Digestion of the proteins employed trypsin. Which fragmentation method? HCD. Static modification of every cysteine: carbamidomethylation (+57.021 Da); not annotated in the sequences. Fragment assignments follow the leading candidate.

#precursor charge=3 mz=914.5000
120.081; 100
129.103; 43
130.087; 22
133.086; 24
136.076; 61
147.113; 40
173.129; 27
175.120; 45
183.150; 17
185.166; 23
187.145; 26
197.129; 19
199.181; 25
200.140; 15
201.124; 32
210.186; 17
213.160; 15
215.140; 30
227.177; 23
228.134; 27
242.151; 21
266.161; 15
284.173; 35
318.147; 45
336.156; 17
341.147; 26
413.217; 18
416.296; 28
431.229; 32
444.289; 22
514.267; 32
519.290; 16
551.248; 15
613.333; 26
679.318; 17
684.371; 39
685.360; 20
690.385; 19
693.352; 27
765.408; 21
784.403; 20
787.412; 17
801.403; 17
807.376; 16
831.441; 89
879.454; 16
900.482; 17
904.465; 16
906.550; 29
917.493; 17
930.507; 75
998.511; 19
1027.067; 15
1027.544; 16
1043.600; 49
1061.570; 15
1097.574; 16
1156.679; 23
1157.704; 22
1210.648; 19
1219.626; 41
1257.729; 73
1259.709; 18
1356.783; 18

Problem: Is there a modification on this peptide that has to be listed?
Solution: No, none to report.

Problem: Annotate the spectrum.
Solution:
  147.113 y1
  284.173 y2
  413.217 y3
  514.267 y4
  613.333 y5
  684.371 y6
  831.441 y7
  930.507 y8
  1043.600 y9
  1156.679 y10
  1257.729 y11
  1356.783 y12
  336.156 b3
  690.385 b6
  129.103 y1-H2O
  130.087 y1-NH3
  266.161 y2-H2O
  318.147 b3-H2O
  431.229 b4-H2O
  787.412 b7-NH3
  900.482 b8-NH3
  173.129 VT-CO internal
  185.166 LV-CO internal
  187.145 TL-CO internal
  197.129 TL-H2O internal
  199.181 LL-CO internal
  200.140 NL-CO internal
  201.124 VT internal
  213.160 LV internal
  215.140 TL internal
  227.177 LL internal
  228.134 NL internal
  242.151 LQ internal
  341.147 PEN internal
  120.081 F immonium

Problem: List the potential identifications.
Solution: FSTLLQNLGPENAVTLLVFAVTEHK (0.99)